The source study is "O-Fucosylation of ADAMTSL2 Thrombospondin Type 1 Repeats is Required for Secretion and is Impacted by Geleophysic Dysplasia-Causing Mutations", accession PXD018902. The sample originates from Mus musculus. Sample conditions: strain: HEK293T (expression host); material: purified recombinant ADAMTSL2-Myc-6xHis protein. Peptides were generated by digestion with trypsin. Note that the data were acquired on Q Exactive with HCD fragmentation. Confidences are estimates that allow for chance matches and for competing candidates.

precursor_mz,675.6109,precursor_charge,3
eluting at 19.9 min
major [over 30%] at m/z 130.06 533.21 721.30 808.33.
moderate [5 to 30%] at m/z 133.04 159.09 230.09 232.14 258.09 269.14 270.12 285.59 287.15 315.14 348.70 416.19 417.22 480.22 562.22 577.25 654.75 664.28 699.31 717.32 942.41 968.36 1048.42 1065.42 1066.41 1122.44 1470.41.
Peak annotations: 232.14 [y2]; 417.22 [y4]; 577.25 [y5]; 664.28 [y6]; 721.30 [y7]; 808.33 [y8]; 968.36 [y9]; 1065.42 [y10]; 533.21 [y10^2]; 1122.44 [y11]; 654.75 [y12^2]; 315.14 [b2]; 416.19 [b3]; 717.32 [b6]; 699.31 [b6-H2O]; 942.41 [b8-H2O]; 287.15 [a2]; 230.09 [int. PC[Carbamidomethyl]-CO]; 258.09 [int. PC[Carbamidomethyl]]; 133.04 [immonium C(cam)]; 159.09 [immonium W]
Possible identities: {"QWTVSDWGPC[Carbamidomethyl]SGSC[Carbamidomethyl]GQGR": "99%"}
Formula: C83H121N27O29S2
Share of listed intensity explained: 80%
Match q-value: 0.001
Protein match: ADAMTS-like protein 2 (Adamtsl2, Q7TSK7)
Protein positions: 746-763
Observed mass: 2023.811 Da